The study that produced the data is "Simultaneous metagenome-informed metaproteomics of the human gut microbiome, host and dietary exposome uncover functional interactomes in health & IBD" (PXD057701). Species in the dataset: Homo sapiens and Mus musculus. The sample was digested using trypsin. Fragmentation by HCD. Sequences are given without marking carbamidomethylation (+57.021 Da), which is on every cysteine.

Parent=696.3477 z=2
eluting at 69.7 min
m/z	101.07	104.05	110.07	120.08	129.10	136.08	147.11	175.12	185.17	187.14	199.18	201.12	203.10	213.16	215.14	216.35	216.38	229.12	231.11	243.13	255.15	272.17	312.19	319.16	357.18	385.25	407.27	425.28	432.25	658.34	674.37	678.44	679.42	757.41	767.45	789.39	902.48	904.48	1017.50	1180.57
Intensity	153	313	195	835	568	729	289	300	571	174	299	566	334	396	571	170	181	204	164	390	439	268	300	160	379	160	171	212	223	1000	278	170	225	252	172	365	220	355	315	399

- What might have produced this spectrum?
  LENMFVPEIGDK
Estimated confidence: 99%
Competing matches: none in contention

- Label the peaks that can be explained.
  658.34,y6
120.08,immonium F
215.14,a2
129.10,y1-H2O
243.13,b2
357.18,b3
904.48,y8
1017.50,y9-H2O
104.05,immonium M
147.11,y1
757.41,y7
432.25,y4
319.16,y3

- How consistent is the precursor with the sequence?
  Since the calculated m/z is 696.3474, the error works out to +0.4 ppm.

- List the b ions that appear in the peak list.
  b2 and b3.